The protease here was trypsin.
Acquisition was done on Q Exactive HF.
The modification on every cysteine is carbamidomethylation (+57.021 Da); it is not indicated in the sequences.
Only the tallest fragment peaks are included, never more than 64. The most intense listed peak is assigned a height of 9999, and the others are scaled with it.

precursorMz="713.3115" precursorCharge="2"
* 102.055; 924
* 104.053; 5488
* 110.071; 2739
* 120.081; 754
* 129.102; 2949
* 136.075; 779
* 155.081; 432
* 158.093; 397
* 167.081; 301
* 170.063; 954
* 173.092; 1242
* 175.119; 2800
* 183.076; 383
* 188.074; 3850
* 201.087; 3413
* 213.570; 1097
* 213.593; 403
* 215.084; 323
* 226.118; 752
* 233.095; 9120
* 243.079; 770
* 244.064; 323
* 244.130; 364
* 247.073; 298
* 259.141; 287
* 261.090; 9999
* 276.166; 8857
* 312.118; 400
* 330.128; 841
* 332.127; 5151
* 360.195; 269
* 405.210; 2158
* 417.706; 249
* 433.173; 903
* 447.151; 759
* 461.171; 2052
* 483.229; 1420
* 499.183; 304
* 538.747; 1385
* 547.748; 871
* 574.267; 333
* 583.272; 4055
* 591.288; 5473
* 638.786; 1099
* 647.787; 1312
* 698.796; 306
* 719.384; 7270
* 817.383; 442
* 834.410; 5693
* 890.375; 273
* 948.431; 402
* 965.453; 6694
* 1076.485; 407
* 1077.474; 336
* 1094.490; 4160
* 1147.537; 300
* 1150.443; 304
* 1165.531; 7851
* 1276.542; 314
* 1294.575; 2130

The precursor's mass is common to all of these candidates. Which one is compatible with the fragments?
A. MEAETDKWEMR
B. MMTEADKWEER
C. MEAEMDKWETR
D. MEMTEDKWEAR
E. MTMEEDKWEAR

C, which is MEAEMDKWETR. Matched b and y ions per candidate: 12 for A, 3 for B, 19 for C, 7 for D and 5 for E.

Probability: 99%
Matched peaks: 261.090 = b2; 233.095 = a2; 276.166 = y2; 1165.531 = y9; 719.384 = y5; 965.453 = y7; 834.410 = y6; 104.053 = imm. M; 591.288 = y4; 332.127 = b3; 1094.490 = y8; 583.272 = y9^2; 201.087 = internal-EA; 175.119 = y1; 405.210 = y3; 1294.575 = y10; 461.171 = b4; 483.229 = y7^2; 538.747 = y8-H2O^2; 647.787 = y10^2; 173.092 = internal-EA-CO; 638.786 = y10-H2O^2; 102.055 = imm. E; 433.173 = a4; 547.748 = y8^2; 330.128 = internal-EAE; 243.079 = b2-H2O; 447.151 = internal-AEMD; 817.383 = y6-NH3; 1076.485 = y8-H2O; 948.431 = y7-NH3; 312.118 = internal-EAE-H2O; 158.093 = y1-NH3; 183.076 = internal-EA-H2O; 244.130 = internal-DK; 1077.474 = y8-NH3; 574.267 = y4-NH3; 247.073 = internal-MD; 259.141 = y2-NH3; 360.195 = y5^2; 417.706 = y6^2